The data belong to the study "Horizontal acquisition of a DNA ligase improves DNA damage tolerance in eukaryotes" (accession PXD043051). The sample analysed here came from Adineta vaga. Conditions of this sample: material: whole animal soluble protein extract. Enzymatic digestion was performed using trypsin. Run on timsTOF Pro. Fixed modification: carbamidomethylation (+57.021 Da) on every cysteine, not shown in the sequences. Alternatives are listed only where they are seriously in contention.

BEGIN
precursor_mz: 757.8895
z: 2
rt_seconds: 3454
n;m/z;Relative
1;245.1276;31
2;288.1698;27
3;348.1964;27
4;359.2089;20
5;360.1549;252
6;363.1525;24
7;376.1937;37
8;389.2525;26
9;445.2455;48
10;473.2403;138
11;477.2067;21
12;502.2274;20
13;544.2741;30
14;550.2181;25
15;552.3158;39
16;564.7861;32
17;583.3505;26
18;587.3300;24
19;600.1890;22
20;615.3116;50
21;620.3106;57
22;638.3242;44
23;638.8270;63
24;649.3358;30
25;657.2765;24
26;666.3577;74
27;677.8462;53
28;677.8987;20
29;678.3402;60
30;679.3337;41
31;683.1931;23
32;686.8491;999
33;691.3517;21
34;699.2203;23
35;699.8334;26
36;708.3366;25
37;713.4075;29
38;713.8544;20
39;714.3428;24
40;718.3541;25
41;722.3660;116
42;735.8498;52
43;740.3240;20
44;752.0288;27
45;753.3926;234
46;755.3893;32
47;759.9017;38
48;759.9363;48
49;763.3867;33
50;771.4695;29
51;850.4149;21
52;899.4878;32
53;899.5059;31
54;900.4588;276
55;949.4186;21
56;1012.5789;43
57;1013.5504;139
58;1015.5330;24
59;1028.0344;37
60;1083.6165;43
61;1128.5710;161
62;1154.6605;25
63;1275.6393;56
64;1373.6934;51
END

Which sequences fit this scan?
AAPFDLFSNYNKK
Est. probability: 99%

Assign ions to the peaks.
686.8491 y11++
900.4588 y7
360.1549 internal PFD
753.3926 y6
1128.5710 y9
1013.5504 y8
473.2403 internal PFDL
722.3660 y12++
666.3577 y5
638.8270 y10++ M+1
678.3402 y11-NH3++
620.3106 internal PFDLF
1275.6393 y10
677.8462 y11-H2O++
615.3116 b6
638.3242 y10++
552.3158 y4
564.7861 y9++
245.1276 internal PF
649.3358 y5-NH3
389.2525 y3
502.2274 b5
713.8544 y12-NH3++